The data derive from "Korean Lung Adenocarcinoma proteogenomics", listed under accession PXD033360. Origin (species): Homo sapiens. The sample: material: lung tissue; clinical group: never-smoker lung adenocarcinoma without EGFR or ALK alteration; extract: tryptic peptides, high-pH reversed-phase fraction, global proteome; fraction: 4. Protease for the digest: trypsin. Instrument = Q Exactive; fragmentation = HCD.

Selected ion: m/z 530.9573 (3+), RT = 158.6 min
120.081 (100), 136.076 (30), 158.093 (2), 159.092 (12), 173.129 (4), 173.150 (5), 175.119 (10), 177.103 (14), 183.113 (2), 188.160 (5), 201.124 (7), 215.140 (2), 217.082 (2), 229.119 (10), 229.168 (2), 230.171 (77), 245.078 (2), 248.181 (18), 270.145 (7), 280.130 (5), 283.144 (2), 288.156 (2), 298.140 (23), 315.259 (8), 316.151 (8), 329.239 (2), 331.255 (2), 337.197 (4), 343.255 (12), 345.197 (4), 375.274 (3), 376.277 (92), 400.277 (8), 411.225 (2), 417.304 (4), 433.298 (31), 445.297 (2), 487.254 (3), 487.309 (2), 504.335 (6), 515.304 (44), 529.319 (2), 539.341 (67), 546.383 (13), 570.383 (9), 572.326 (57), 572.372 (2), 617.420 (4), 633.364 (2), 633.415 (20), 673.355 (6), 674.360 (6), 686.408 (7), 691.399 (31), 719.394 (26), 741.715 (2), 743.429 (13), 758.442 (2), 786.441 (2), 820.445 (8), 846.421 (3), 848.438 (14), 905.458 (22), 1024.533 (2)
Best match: (tmt)-LGDGFEGFYK(tmt) (confidence 0.99)
Modified residues: a TMT 6/10/11-plex tag on the N-terminus and a TMT 6/10/11-plex tag on K10; Theoretical neutral mass: 1589.8495 Da; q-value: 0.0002; Protein: Endoplasmic reticulum aminopeptidase 2 (ERAP2, Q6P179); Residues: 172-181; Order not fixed by the main ion series: none
Fragment annotation:
m/z 120.08: immonium F
m/z 136.08: immonium Y
m/z 230.17: intact tag
m/z 315.26: a1+
m/z 343.26: b1+
m/z 376.28: y1+
m/z 400.28: b2+
m/z 487.31: a3+
m/z 515.30: b3+
m/z 539.34: y2+
m/z 572.33: b4+
m/z 686.41: y3+
m/z 691.40: a5+
m/z 719.39: b5+
m/z 743.43: y4+
m/z 820.45: a6+
m/z 848.44: b6+
m/z 905.46: b7+